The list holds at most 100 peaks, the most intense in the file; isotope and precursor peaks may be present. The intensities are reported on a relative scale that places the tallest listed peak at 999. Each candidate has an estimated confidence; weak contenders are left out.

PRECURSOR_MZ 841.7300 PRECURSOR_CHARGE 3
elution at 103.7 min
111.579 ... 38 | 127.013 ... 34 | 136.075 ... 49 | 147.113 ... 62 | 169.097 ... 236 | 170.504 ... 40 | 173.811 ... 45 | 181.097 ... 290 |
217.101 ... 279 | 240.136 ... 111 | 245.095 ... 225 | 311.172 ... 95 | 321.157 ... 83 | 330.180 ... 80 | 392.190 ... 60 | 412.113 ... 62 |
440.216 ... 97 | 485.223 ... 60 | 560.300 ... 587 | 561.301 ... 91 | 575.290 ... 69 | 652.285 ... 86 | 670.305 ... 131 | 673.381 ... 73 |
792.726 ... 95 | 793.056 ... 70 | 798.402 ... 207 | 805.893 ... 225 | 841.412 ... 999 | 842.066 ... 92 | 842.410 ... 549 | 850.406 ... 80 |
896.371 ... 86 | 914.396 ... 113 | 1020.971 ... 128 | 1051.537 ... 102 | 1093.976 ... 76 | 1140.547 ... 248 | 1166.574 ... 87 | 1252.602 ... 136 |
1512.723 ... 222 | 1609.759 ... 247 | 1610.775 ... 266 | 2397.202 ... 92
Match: M[Oxidation]PPAAAEETPPYSNYNTLPC[Carbamidomethyl]RK
Posterior probability: 90%
Theoretical neutral mass: 2522.1570 Da | Neutral mass: 2522.168 Da
Peaks accounted for:
136.075,imm Y
147.113,y1
169.097,internal-PA
181.097,b2-CH4SO
217.101,a2
240.136,internal-PAA
245.095,b2
311.172,internal-PAAA
440.216,internal-PAAAE
560.300,y4
561.301,y4 iso1
673.381,y5
896.371,b9-H2O
914.396,b9
1051.537,y8
1252.602,y10
1512.723,y12
1609.759,y13
1610.775,y13 iso1

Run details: Organism(s): Homo sapiens. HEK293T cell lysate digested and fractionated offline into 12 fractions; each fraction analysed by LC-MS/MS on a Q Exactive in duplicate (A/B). Experimental condition: strain: HEK293T; material: cells; method: Q Exactive, data-dependent MS/MS. Digestion was done with trypsin. Fragmentation: HCD.